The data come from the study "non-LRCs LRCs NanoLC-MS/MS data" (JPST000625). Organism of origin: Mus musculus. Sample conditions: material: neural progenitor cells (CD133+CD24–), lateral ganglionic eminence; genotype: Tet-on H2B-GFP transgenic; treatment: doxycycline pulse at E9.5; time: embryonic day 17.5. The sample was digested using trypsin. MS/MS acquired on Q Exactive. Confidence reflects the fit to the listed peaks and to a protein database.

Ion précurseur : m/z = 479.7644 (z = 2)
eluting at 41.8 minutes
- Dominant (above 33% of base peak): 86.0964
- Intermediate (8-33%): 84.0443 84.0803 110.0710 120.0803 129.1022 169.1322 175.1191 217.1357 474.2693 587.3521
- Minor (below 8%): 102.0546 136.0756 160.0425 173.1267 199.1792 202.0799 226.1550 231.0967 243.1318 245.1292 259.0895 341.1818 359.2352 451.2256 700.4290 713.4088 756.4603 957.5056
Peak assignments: y1 +R = 175.12; y3 +AI = 359.24; y4 +D = 474.27; y5 +I = 587.35; y6 +L = 700.43; b2 +EE = 259.09; a1 = 102.05; a2 = 231.10; internal EL = 243.13; imm(E-H2O) = 84.04; imm(L/I) = 86.10
Candidates, best first:
  EELIDAIR	45%
  EEIIDAIR	45%
The sequence fits with Ile and with Leu.